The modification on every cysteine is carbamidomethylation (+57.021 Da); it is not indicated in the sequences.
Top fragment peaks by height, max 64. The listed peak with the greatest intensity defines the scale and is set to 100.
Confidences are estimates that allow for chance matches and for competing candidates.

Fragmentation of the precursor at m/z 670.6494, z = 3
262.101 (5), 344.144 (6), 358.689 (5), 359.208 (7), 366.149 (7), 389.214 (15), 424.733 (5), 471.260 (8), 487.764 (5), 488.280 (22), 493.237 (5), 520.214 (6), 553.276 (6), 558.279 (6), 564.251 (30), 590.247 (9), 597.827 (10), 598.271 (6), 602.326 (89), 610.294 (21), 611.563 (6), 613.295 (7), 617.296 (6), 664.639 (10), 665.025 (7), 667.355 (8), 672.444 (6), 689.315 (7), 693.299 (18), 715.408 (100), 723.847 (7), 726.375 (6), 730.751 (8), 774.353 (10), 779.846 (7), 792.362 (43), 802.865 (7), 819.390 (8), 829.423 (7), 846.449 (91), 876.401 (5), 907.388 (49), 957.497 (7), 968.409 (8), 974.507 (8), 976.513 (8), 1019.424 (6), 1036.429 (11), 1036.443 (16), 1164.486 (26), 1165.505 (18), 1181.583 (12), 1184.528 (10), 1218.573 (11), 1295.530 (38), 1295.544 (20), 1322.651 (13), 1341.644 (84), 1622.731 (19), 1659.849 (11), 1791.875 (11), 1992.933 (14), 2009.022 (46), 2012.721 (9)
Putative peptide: MSMK(+86.04)EVDEQMLNVQNK, 55%
Interpreted peaks:
262.101 5 unknown
344.144 6 internal EVD
358.689 5 unknown
359.208 7 unknown
366.149 7 unknown
389.214 15 y3
424.733 5 unknown
471.260 8 y4-NH3
487.764 5 y8++
488.280 22 y4
493.237 5 unknown
520.214 6 unknown
553.276 6 unknown
558.279 6 internal K(+86.04)EVD
564.251 30 b4
590.247 9 unknown
597.827 10 unknown
598.271 6 unknown
602.326 89 y5
610.294 21 unknown
611.563 6 unknown
613.295 7 unknown
617.296 6 unknown
664.639 10 parent-H2O+++
665.025 7 unknown
667.355 8 unknown
672.444 6 unknown
689.315 7 unknown
693.299 18 b5
715.408 100 y6
723.847 7 y12++
726.375 6 unknown
730.751 8 unknown
774.353 10 b6-H2O
779.846 7 unknown
792.362 43 b6
802.865 7 unknown
819.390 8 unknown
829.423 7 y7-NH3
846.449 91 y7
876.401 5 unknown
907.388 49 b7
957.497 7 unknown
968.409 8 unknown
974.507 8 y8
976.513 8 unknown
1019.424 6 unknown
1036.429 11 b8
1036.443 16 unknown
1164.486 26 b9
1165.505 18 unknown
1181.583 12 unknown
1184.528 10 unknown
1218.573 11 y10
1295.530 38 b10
1295.544 20 unknown
1322.651 13 unknown
1341.644 84 unknown
1622.731 19 unknown
1659.849 11 unknown
1791.875 11 y14
1992.933 14 unknown
2009.022 46 unknown
2012.721 9 unknown

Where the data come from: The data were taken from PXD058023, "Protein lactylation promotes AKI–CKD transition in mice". organism=Mus musculus. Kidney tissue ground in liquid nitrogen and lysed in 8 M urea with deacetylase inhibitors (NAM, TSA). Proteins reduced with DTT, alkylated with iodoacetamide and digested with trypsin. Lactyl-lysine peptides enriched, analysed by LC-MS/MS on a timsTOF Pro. Conditions of this sample: material: kidney. Digestion enzyme: trypsin. Mass spectrometer used: timsTOF Pro. Peaks come from MaxQuant's processed lists, in which most multiply charged fragments are given as 1+.